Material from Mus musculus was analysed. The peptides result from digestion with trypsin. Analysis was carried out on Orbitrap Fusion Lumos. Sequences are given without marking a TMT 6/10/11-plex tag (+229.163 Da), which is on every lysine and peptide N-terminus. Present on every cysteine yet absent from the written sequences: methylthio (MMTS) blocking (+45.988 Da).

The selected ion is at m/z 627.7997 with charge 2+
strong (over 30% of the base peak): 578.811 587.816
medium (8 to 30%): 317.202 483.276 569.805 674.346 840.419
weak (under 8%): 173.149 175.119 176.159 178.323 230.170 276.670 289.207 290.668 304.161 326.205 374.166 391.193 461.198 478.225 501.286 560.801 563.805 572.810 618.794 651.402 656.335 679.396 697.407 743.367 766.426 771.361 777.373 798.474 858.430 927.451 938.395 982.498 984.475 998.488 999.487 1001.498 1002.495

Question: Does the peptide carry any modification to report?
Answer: Yes, this peptide carries phosphorylation on S3.

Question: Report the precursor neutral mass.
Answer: That works out to 1253.585 Da: (m/z − 1.00728) × 2.

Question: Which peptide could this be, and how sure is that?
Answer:
- SPS(ph)PVSSER | 99%

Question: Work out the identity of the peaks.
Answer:
y1	175.119
y2	304.161
y3	391.193
y4	478.225
y6	674.346
y8	938.395
b1	317.202
b5	777.373
y3-NH3	374.166
y4-NH3	461.198
y6-H2O	656.335
y7-H3PO4	743.367
y8-H3PO4	840.419
b3-H3PO4	483.276
b5-H3PO4	679.396
b6-H3PO4	766.426
b8-H3PO4	982.498
a1	289.207
parent-H3PO4^2+	578.811
parent-H2O^2+	618.794
whole tag	230.170

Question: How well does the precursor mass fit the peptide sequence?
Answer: The theoretical m/z is 627.8001, which gives an error of -0.6 ppm.

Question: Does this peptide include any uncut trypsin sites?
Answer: None were missed.